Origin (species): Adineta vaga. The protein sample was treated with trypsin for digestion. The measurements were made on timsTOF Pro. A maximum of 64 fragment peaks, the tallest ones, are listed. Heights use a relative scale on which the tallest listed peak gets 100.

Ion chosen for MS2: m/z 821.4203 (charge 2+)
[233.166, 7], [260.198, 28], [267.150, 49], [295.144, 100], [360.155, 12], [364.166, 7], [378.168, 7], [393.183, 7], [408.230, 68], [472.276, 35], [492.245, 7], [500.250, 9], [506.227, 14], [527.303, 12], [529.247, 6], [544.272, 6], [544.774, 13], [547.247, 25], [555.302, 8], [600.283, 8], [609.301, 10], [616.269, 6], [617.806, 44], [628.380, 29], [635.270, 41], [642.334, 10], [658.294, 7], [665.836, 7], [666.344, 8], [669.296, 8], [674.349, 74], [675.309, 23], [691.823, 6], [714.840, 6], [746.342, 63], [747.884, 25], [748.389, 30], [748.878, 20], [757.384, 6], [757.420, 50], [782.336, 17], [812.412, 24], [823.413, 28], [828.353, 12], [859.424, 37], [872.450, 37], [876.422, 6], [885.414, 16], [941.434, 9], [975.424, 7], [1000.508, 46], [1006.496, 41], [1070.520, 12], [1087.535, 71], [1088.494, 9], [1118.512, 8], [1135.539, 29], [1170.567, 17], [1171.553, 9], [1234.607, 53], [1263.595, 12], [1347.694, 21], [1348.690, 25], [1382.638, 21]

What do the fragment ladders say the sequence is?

The precursor at m/z 821.4203 with charge 2+ has a neutral mass of 1640.826 Da.

y series, C-terminal end first, starting from the mass of water plus a proton (19.018):
y2 260.198: +241.180 = a gap that fits K + L/I (order open)
y4 472.276: +212.078 = a gap that fits D + P (order open)
y5 628.380: +156.104 = R
y6 757.420: +129.040 = E
y7 872.450: +115.030 = D
y8 1000.508: +128.058 = Q
y9 1087.535: +87.027 = S
y10 1234.607: +147.072 = F
y11 1347.694: +113.087 = L/I
Remaining mass between the last y ion and MH+: 294.14 = tentatively F + F

b ions in order from the N-terminus, measured from a proton (1.007):
b2 295.144: +294.137 = tentatively F + F
b3 408.230: +113.086 = L/I
b4 555.302: +147.072 = F
b5 642.334: +87.032 = S
b7 885.414: +243.080 = a gap that fits D + Q, or E + N (order open)
b9 1170.567: +285.153 = a gap that fits E + R, or V + W (order open)
b11 1382.638: +212.071 = a gap that fits D + P (order open)
What is left from the last b ion to MH+ less water: 241.18 = a gap that fits K + L/I (order open)

The steps fix {294.137}LFSQDER{212.071}{241.180}, where a mass stands for residues that they leave open. Each L may be isoleucine.

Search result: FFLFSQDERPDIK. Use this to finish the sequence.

Gap 294.137 -> FF (294.137)
Gap 212.071 -> PD (212.080)
Gap 241.180 -> IK (241.179)
The peptide's calculated mass is 1640.820 Da.

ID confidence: confident
Labelled peaks: 260.198 y2; 267.150 a2; 295.144 b2; 408.230 b3; 472.276 y4; 492.245 y8-NH3²⁺; 527.303 a4; 544.272 y9²⁺; 555.302 b4; 609.301 y10-NH3²⁺; 617.806 y10²⁺; 628.380 y5; 642.334 b5; 665.836 y11-NH3²⁺; 666.344 y11-NH3²⁺ iso1; 674.349 y11²⁺; 691.823 b11²⁺; 747.884 y12²⁺; 748.389 y12²⁺ iso1; 757.420 y6; 812.412 precursor-H2O²⁺; 872.450 y7; 885.414 b7; 1000.508 y8; 1070.520 y9-NH3; 1087.535 y9; 1170.567 b9; 1234.607 y10; 1347.694 y11; 1348.690 y11 iso1; 1382.638 b11